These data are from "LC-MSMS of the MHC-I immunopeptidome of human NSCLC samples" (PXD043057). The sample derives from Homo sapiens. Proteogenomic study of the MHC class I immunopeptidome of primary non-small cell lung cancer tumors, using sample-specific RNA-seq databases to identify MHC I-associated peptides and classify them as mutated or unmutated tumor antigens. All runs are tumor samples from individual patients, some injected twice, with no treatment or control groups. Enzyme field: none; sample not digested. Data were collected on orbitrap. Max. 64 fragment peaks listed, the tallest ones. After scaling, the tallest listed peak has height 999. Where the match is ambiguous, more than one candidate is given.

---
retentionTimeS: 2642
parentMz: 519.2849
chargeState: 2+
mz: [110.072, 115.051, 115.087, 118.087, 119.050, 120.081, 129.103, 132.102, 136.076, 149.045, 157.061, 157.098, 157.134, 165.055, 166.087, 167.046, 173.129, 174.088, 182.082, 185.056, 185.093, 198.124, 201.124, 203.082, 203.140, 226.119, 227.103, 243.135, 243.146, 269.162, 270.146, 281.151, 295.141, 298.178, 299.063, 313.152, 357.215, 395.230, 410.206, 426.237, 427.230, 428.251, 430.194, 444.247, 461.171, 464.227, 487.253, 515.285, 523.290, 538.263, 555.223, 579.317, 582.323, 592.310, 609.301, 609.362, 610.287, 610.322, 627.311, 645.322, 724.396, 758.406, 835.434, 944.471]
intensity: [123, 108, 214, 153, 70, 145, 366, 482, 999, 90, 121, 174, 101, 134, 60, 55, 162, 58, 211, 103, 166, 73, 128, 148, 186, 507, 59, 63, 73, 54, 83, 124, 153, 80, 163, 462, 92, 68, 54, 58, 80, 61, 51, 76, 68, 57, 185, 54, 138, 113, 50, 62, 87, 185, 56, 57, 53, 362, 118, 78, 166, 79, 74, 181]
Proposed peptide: SPLPQSPQAL
Probability correct: 99%
Close rivals: nothing close
Precursor error: -0.1 ppm
Matched intensity: 33%
Neutral mass: 1036.555 Da
Peak annotations: y1 132.10, y2 203.14, y4 428.25, y5 515.29, b2 185.09, b3 298.18, b4 395.23, b5 523.29, b6 610.32, b8 835.43, b6-18 592.31, a2 157.10, a6 582.32, int(PQS-18) 295.14, int(PQS) 313.15, int(PQSP) 410.21, int(LPQS) 426.24, int(PQSPQ) 538.26, int(PQSPQA) 609.30
Another precursor seems to contribute: SNIDKSLYV, charge 2, m/z 519.78; its peaks: y1 118.09, y2 281.15, b4 430.19, y5 609.36, b6 645.32, b7 758.41